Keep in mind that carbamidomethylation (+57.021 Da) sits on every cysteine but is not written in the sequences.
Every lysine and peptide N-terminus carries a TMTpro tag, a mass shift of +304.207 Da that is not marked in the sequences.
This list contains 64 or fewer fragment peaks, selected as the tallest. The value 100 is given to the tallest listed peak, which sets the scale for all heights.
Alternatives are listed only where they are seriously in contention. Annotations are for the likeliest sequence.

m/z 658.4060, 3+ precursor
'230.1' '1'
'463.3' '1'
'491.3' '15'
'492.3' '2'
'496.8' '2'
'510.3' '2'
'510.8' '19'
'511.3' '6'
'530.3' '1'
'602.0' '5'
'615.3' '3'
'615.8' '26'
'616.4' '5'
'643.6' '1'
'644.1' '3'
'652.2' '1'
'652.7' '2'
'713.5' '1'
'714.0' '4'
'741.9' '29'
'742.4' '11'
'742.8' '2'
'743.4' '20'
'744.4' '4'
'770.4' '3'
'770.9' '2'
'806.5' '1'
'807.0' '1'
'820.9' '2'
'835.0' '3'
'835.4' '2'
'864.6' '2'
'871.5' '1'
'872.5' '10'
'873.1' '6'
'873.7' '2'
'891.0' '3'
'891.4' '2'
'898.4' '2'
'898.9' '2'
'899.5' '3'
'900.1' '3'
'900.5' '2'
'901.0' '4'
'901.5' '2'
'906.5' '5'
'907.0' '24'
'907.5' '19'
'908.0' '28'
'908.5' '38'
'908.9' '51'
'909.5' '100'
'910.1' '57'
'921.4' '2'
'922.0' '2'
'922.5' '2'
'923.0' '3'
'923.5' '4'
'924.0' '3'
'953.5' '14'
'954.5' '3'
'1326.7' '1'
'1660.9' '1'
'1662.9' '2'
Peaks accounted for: [(741.9, "y11++"), (615.8, "b6++"), (743.4, "y7+"), (510.8, "b4++"), (491.3, "b2+"), (953.5, "y9+"), (714.0, "b8++"), (744.4, "y7+ iso1"), (954.5, "y9+ iso1"), (900.1, "b12++"), (770.4, "b9++"), (891.0, "b12-H2O++"), (864.6, "b11++"), (492.3, "b2+ iso1")]
Peptide: GEPKPIPVLTSAR
Match confidence: almost certain
Modifications: only the fixed ones
Monoisotopic mass: 1972.1966 Da
Precursor error: -0.2 ppm
Backbone bonds with an ion: 7 of 12
Protein: Amine oxidase (KY5_6313, A0A291QHY4)
Residues: 89-101

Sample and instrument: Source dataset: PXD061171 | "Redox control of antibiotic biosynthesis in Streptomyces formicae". The sample analysed here came from Streptomyces formicae. Sample details: material: whole-cell biomass; medium: SFM agar; time: 5 days growth. The protein sample was treated with trypsin for digestion. Note that the data were acquired on Orbitrap Eclipse with CID fragmentation. Low-resolution MS/MS; allow 0.5 m/z on fragment masses.